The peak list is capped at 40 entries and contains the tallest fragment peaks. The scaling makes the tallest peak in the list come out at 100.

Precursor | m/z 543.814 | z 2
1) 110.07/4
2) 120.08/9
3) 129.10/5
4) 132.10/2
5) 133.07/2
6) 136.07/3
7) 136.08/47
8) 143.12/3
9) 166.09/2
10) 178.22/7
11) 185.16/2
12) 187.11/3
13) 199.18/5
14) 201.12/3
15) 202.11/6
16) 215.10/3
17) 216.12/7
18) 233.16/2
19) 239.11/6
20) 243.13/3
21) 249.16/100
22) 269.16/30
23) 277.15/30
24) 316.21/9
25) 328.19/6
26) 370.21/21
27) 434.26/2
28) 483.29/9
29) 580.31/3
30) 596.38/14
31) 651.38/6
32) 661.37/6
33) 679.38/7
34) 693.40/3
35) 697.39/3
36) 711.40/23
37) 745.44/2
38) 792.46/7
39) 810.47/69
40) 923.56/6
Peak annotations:
y1 +L: 132.10
y2 +H: 269.16
y3 +T: 370.21
y4 +L: 483.29
y5 +L: 596.38
y6 +D: 711.40
y7 +V: 810.47
y8 +I: 923.56
b2 +YI: 277.15
y6-H2O: 693.40
y7-H2O: 792.46
a2: 249.16
VD-CO internal: 187.11
VD internal: 215.10
TH internal: 239.11
IVD internal: 328.19
imm(H): 110.07
imm(Y): 136.08
Leading candidate: YIVDLLTHL - almost certain
Mods: none | Elemental formula: C52H83N11O14 | Theoretical neutral mass: 1085.6121 Da | Bond coverage: 8 of 8 | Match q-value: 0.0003 | Species: Homo sapiens

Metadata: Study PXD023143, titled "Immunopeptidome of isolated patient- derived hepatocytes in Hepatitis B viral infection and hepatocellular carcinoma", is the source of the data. Species sampled: Homo sapiens. HLA-I immunoprecipitation from isolated hepatocytes; peptides eluted with 0.15% TFA, 10 kDa filtered, C18/HLB desalted; nanoLC (50 cm C18, 2 h gradient) on Orbitrap Fusion Lumos, positive mode, DDA with HCD fragmentation. The sample: extract: HLA-I bound peptides (immunoprecipitation). The peptides were analyzed without enzymatic digestion. Instrument: Orbitrap Fusion Lumos; fragmentation: HCD.